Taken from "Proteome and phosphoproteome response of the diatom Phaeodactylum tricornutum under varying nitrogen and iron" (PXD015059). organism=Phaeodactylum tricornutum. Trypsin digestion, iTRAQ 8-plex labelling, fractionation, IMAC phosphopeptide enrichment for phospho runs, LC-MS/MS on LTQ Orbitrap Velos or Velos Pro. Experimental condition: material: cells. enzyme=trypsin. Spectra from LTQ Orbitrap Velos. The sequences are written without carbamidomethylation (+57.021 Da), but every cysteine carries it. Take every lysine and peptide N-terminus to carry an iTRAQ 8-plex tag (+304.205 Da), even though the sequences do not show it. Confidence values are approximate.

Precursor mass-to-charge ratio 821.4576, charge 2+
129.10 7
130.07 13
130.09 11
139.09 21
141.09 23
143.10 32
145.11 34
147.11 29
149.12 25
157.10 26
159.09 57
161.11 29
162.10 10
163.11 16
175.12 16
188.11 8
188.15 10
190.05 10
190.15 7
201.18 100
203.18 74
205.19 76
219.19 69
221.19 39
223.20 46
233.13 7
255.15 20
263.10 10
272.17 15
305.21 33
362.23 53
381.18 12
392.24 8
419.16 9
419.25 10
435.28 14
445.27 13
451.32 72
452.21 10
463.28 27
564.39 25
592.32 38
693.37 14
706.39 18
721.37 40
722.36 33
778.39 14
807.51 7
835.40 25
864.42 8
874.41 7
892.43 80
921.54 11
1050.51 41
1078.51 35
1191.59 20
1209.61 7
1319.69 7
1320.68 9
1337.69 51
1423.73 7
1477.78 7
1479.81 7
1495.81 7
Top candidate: GTEEGGGWLK - near certain, 99%
Mods: only the fixed ones
Precursor mass error: +1.4 ppm
Neutral mass: 1640.901 Da
Order taken from the database: none
Peak identities: 892.43: b7; 451.32: y1; 159.09: immonium W; 362.23: b1; 1050.51: a8; 721.37: b4; 592.32: b3; 1078.51: b8; 463.28: b2; 564.39: y2; 835.40: b6; 1191.59: b9; 435.28: a2; 778.39: b5; 693.37: a4; 445.27: b2-18; 921.54: y6; 807.51: y4; 874.41: b7-18